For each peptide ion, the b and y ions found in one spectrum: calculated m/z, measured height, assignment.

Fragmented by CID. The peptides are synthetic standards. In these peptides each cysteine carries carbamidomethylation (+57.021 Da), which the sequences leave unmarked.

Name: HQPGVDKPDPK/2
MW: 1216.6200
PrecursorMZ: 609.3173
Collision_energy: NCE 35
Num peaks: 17
244.1656 406 y2
266.1248 350 b2
359.1925 3 y3
363.1775 1 b3
456.2453 28 y4
487.7382 32 b9 2+
519.2674 9 b5
540.7878 60 y10 2+
584.3402 165 y5
634.2944 157 b6
699.3672 9 y6
762.3893 10 b7
855.4570 11 y8
952.5098 999 y9
974.4690 983 b9
1071.5217 3 b10
1080.5684 7 y10

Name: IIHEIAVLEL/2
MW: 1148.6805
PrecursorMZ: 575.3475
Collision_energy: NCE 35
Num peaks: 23
227.1754 9 b2
261.1445 146 y2
303.6841 1 b5 2+
339.2027 6 b6 2+
364.2343 10 b3
374.2286 311 y3
388.7369 16 b7 2+
445.2789 105 b8 2+
462.2635 19 y8 2+
473.2970 53 y4
493.2769 19 b4
509.8002 999 b9 2+
518.8055 50 y9 2+
544.3341 70 y5
606.3610 85 b5
657.4182 7 y6
677.3981 128 b6
776.4665 648 b7
786.4608 7 y7
889.5505 545 b8
923.5197 12 y8
1018.5931 245 b9
1036.6038 6 y9

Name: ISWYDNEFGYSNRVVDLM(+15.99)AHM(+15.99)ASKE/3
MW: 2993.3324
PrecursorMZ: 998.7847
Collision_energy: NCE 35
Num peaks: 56
291.1336 6 y5 2+
363.1874 16 y3
387.2027 32 b3
395.1816 7 y7 2+
434.2245 33 y4
525.2413 125 y9 2+
550.2660 28 b4
581.2599 63 y5
582.7548 43 y10 2+
632.2890 34 y11 2+
665.2930 72 b5
681.8232 33 y12 2+
718.3188 80 y6
759.8738 71 y13 2+
779.3359 58 b6
789.3560 121 y7
816.8575 135 b13 2+
816.8953 135 y14 2+
860.4113 252 y15 2+
866.3917 72 b14 2+
908.3785 113 b7
915.9259 156 b15 2+
936.3914 138 y8
941.9429 247 y16 2+
970.4537 623 y17 2+
973.4394 146 b16 2+
1043.9879 376 y18 2+
1049.4755 266 y9
1055.4469 42 b8
1103.4991 51 b18 2+
1108.5092 125 y19 2+
1112.4684 32 b9
1139.0177 83 b19 2+
1164.5023 205 y10
1165.5306 818 y20 2+
1207.5471 165 b20 2+
1223.0441 922 y21 2+
1263.5708 163 y11
1275.5317 89 b10
1281.0648 91 b21 2+
1304.5758 999 y22 2+
1316.5834 90 b22 2+
1360.0994 120 b23 2+
1362.5637 46 b11
1362.6392 46 y12
1397.6155 411 y23 2+
1424.1469 59 b24 2+
1441.1315 208 y24 2+
1476.6067 28 b12
1518.7404 2 y13
1632.7078 14 b13
1632.7832 14 y14
1719.8153 2 y15
1731.7761 9 b14
1830.8446 13 b15
1945.8715 63 b16

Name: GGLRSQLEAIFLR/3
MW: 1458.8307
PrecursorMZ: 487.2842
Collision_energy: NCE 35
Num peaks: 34
175.1190 37 y1
192.6213 2 b4 2+
218.1394 9 y3 2+
228.1343 7 b3
236.1373 1 b5 2+
274.6814 77 y4 2+
288.2030 154 y2
300.1666 33 b6 2+
310.2000 85 y5 2+
356.7086 182 b7 2+
374.7213 52 y6 2+
384.2354 45 b4
421.2299 793 b8 2+
431.2633 67 y7 2+
435.2714 916 y3
456.7485 999 b9 2+
471.2674 21 b5
495.2926 23 y8 2+
513.2905 402 b10 2+
538.8086 12 y9 2+
548.3555 558 y4
586.8248 91 b11 2+
599.3260 164 b6
616.8591 36 y10 2+
619.3926 704 y5
643.3668 51 b12 2+
673.4012 39 y11 2+
712.4100 150 b7
748.4352 221 y6
841.4526 105 b8
861.5193 27 y7
912.4897 170 b9
1025.5739 7 b10
1172.6422 1 b11

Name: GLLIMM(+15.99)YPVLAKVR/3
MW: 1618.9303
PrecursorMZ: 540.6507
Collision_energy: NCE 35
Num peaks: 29
171.1128 32 b2
175.1190 12 y1
237.1634 5 y4 2+
274.1874 11 y2
284.1969 190 b3
293.7054 7 y5 2+
343.2396 5 y6 2+
391.7660 42 y7 2+
397.2809 117 b4
402.2823 9 y3
473.2976 111 y8 2+
473.3195 111 y4
528.3214 65 b5
546.8154 35 y9 2+
586.4035 12 y5
612.3356 731 y10 2+
668.8776 999 y11 2+
675.3568 53 b6
685.4719 33 y6
723.4166 4 b13 2+
725.4197 693 y12 2+
781.9617 5 y13 2+
782.5247 32 y7
838.4202 8 b7
935.4729 2 b8
945.5880 5 y8
1034.5414 2 b9
1092.6234 1 y9
1147.6254 1 b10

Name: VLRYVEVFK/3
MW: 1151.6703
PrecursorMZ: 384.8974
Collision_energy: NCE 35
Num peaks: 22
147.1128 44 y1
185.1341 142 b3 2+
197.1284 21 y3 2+
213.1598 79 b2
261.6497 8 y4 2+
266.6657 20 b4 2+
294.1812 89 y2
311.1840 7 y5 2+
316.2000 146 b5 2+
369.2609 42 b3
392.7156 3 y6 2+
393.2496 203 y3
430.2554 24 b7 2+
470.7662 421 y7 2+
522.2922 402 y4
527.3082 999 y8 2+
532.3242 81 b4
621.3607 17 y5
631.3926 68 b5
760.4352 39 b6
784.4240 5 y6
859.5036 9 b7

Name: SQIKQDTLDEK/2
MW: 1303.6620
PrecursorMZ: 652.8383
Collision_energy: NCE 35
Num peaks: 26
216.0979 361 b2
276.1554 404 y2
293.1714 1 b5 2+
303.1607 10 y5 2+
329.1819 212 b3
391.1823 150 y3
401.2087 8 b7 2+
457.2769 47 b4
457.7507 47 b8 2+
488.7509 108 y8 2+
504.2664 102 y4
515.2642 57 b9 2+
545.2930 467 y9 2+
579.7855 79 b10 2+
585.3355 172 b5
605.3141 658 y5
609.3223 50 y10 2+
700.3624 469 b6
720.3410 319 y6
801.4101 70 b7
848.3996 549 y7
914.4942 180 b8
976.4946 860 y8
1029.5211 999 b9
1089.5786 446 y9
1158.5637 195 b10

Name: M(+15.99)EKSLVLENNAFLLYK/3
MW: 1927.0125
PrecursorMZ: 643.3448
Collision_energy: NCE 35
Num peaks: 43
212.1337 9 y3 2+
246.6098 2 b4 2+
277.0853 36 b2
303.1518 14 b5 2+
310.1761 559 y2
342.2100 16 y5 2+
352.6860 59 b6 2+
377.7285 4 y6 2+
405.1802 13 b3
409.2280 250 b7 2+
423.2602 348 y3
434.7500 43 y7 2+
473.7493 381 b8 2+
491.7715 157 y8 2+
492.2122 157 b4
530.7708 323 b9 2+
536.3442 329 y4
556.2928 136 y9 2+
587.7922 628 b10 2+
605.2963 122 b5
612.8348 505 y10 2+
623.3108 999 b11 2+
662.3690 24 y11 2+
683.4127 837 y5
696.8450 264 b12 2+
704.3647 732 b6
753.3871 421 b13 2+
754.4498 593 y6
762.4271 61 y13 2+
809.9291 897 b14 2+
817.4488 334 b7
826.4745 55 y14 2+
868.4927 302 y7
890.9958 10 y15 2+
891.4608 573 b15 2+
946.4914 196 b8
982.5356 377 y8
1060.5343 37 b9
1111.5782 170 y9
1174.5773 7 b10
1224.6624 19 y10
1245.6144 3 b11
1436.8148 1 y12